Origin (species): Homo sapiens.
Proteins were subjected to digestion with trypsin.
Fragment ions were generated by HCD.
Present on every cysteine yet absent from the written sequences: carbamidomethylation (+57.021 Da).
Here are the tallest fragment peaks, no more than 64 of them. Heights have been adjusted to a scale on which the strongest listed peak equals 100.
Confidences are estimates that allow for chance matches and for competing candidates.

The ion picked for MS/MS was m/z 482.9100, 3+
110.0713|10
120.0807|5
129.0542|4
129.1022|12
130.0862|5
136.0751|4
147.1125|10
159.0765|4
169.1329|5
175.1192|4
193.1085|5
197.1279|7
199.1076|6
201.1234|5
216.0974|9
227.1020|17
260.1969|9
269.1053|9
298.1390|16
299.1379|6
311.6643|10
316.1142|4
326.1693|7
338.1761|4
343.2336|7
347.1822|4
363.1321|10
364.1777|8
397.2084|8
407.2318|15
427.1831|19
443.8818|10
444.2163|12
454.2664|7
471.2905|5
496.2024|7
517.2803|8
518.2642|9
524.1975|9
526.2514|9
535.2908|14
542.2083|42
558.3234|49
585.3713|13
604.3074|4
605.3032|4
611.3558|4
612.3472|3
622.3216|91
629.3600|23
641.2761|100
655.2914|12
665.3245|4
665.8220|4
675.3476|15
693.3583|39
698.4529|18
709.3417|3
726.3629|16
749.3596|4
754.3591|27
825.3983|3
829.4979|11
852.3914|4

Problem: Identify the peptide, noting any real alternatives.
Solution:
#1 VPEAEDLASQM[Oxidation]LK, probability 99%

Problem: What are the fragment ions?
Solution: y1 (147.1125) | y2 (260.1969) | y3 (407.2318) | y4 (535.2908) | y5 (622.3216) | y5^2 (311.6643) | y6 (693.3583) | y6^2 (347.1822) | b2 (197.1279) | b3 (326.1693) | b4 (397.2084) | b5 (526.2514) | b6 (641.2761) | b7 (754.3591) | b8 (825.3983) | y1-18 (129.1022) | y1-17 (130.0862) | y3-64 (343.2336) | y4-64 (471.2905) | y4-18 (517.2803) | y4-17 (518.2642) | y5-64 (558.3234) | y5-18 (604.3074) | y6-64 (629.3600) | y6-18 (675.3476) | y6-18^2 (338.1761) | y12-18^2 (665.3245) | a2 (169.1329) | a7 (726.3629) | internal-AS (159.0765) | internal-PE-28 (199.1076) | internal-SQ (216.0974) | internal-PE (227.1020) | internal-PEA (298.1390) | internal-AED (316.1142) | internal-SQM[Oxidation] (363.1321) | internal-PEAE (427.1831) | internal-PEAED (542.2083) | internal-PEAEDL (655.2914) | y12-18^2 isotope (665.8220)

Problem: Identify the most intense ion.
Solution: The peak at m/z 641.2761 comes from b6, that is, the first 6 residues (VPEAED), charge 1+.

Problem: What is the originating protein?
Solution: Cyclin-dependent kinase 15 (CDK15, Q96Q40), residues 357 to 369.